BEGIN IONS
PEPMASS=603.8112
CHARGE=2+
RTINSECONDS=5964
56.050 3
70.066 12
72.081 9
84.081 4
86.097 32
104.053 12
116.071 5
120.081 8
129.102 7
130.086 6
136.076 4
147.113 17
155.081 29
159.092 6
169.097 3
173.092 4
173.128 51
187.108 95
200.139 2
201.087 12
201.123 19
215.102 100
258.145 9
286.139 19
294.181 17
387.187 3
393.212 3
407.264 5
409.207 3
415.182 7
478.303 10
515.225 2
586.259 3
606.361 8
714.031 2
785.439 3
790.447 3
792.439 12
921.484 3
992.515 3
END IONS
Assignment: AE(me)AEWQALFK, 90%
Elemental formula: C57H83N13O16
Monoisotopic mass: 1205.6081 Da
Precursor error: -0.2 ppm
Matched intensity: 70%
Cleavages seen: 8 of 9
From protein: Transketolase (CNAG_07445, J9VL23)
Location: 309-318
Peaks accounted for: 84.081 imm K-NH3 | 86.097 imm L/I | 120.081 imm F | 129.102 y(1)-H2O | 130.086 y(1)-NH3 | 147.113 y(1) | 159.092 imm W | 173.092 AE-CO internal | 187.108 a(2) | 201.087 AE internal | 215.102 b(2) | 258.145 a(3) | 286.139 b(3) | 294.181 y(2) | 387.187 a(4) | 407.264 y(3) | 415.182 b(4) | 478.303 y(4) | 515.225 AEWQ internal | 606.361 y(5) | 792.439 y(6) | 921.484 y(7) | 992.515 y(8)

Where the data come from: Sampled organism(s): Cryptococcus neoformans VNI. Experimental condition: strain: clinical isolate 2807 (VNI); material: cytoplasmic protein extract of yeast cells; medium: minimal medium. Proteins were proteolysed with trypsin. The instrument was Q Exactive HF.